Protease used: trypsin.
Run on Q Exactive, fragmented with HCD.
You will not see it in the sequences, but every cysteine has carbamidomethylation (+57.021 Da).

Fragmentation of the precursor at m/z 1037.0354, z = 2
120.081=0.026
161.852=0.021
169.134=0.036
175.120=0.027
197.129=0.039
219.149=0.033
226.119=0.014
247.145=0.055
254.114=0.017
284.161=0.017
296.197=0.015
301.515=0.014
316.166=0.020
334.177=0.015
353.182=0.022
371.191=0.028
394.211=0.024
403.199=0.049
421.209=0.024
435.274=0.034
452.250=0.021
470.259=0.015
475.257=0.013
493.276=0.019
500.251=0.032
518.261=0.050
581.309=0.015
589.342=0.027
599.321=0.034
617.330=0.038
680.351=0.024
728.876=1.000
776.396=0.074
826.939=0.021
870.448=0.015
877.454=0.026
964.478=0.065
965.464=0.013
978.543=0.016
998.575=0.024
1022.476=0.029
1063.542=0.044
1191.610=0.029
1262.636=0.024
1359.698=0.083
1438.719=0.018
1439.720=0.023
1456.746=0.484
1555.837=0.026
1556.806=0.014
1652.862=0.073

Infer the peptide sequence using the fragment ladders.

The uncharged mass of the precursor at m/z 1037.0354 (2+) is 2072.056 Da.

y ladder, read from the C-terminal end, beginning with water plus a proton (19.018):
y1 175.120: +156.102 = R
y3 435.274: +260.154 = tentatively F + L/I, order unknown
y ion 776.396: +341.122 = a gap, left open
y ion 877.454: +101.058 = T
y ion 964.478: +87.024 = S
y ion 1063.542: +99.064 = V
y ion 1191.610: +128.068 = Q
y ion 1262.636: +71.026 = A
y ion 1359.698: +97.062 = P
y ion 1456.746: +97.048 = P
y ion 1652.862: +196.116 = tentatively P + V, order unknown
Last y -> MH+ (whole peptide): 420.20 = a gap, left open

b series from the N-terminal end, starting value H+ (1.007):
b2 247.145: +246.138 = tentatively F + V, order unknown
b3 334.177: +87.032 = S
b4 421.209: +87.032 = S
b5 518.261: +97.052 = P
b6 617.330: +99.069 = V

These steps get as far as <gap 246.138>SSPVPPAQVST<gap 341.122><gap 260.154>R, leaving the gaps open.

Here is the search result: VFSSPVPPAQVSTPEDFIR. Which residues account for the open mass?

VF weighs 246.137, for the gap of 246.138.
PED weighs 341.122, for the gap of 341.122.
FI weighs 260.152, for the gap of 260.154.
Its calculated mass is 2072.058 Da, and the precursor gives 2072.056.

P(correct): 0.99
Explained peaks: {"728.876": "y13 2+", "1456.746": "y13", "1359.698": "y12", "776.396": "y6", "1652.862": "y15", "964.478": "y8", "247.145": "b2", "518.261": "b5", "403.199": "b4-H2O", "1063.542": "y9", "197.129": "internal PV", "617.330": "b6", "169.134": "internal PV-CO", "435.274": "y3", "599.321": "b6-H2O", "219.149": "a2", "500.251": "b5-H2O", "1191.610": "y10", "371.191": "internal SSPV", "175.120": "y1", "120.081": "immonium F", "877.454": "y7", "1555.837": "y14", "1262.636": "y11", "421.209": "b4", "680.351": "y12 2+", "394.211": "internal PPAQ", "1439.720": "y13-NH3", "826.939": "y15 2+", "316.166": "b3-H2O", "493.276": "internal PPAQV", "1438.719": "y13-H2O", "284.161": "internal SPV", "870.448": "y16 2+", "334.177": "b3"}